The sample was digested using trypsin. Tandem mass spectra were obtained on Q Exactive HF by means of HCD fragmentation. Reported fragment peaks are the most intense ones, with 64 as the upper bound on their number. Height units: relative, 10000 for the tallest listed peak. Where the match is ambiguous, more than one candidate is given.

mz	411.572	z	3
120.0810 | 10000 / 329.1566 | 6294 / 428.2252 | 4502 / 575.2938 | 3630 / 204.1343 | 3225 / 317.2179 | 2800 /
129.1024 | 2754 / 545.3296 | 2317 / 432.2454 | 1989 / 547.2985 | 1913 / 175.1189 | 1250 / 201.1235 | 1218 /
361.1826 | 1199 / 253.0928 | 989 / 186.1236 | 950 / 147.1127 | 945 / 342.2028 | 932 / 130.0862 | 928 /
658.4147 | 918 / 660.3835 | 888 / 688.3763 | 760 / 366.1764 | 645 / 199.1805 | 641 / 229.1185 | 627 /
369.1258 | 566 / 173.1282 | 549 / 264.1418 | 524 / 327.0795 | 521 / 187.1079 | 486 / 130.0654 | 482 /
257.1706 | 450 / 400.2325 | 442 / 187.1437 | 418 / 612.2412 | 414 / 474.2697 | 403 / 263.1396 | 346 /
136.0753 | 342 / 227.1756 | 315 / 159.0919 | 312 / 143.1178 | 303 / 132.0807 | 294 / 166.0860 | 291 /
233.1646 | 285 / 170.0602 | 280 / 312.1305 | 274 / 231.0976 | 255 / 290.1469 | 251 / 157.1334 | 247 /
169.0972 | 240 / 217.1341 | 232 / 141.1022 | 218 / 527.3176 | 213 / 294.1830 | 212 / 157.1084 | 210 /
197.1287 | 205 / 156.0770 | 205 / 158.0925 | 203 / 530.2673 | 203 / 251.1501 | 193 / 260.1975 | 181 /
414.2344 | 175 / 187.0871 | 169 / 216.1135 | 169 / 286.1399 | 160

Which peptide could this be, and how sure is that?
- RGDVFLLDLGK, very high, 99%

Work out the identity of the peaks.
{"147.11": "y(1)", "204.13": "y(2)", "317.22": "y(3)", "432.25": "y(4)", "545.33": "y(5)", "658.41": "y(6)", "329.16": "b(3)", "428.23": "b(4)", "575.29": "b(5)", "688.38": "b(6)", "129.10": "y(1)-H2O", "130.09": "y(1)-NH3", "186.12": "y(2)-H2O", "187.11": "y(2)-NH3", "414.23": "y(4)-H2O", "527.32": "y(5)-H2O", "312.13": "b(3)-NH3", "156.08": "b(3)-H2O(2+)", "400.23": "a(4)", "547.30": "a(5)", "660.38": "a(6)", "199.18": "int. LL-CO", "201.12": "int. LD-CO", "227.18": "int. LL", "229.12": "int. LD", "286.14": "int. DLG", "342.20": "int. LLD", "120.08": "immonium F"}

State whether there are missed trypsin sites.
Missed after R1; count 1.

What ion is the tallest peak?
The peak at m/z 120.0810 comes from immonium F, that is, the immonium ion of phenylalanine.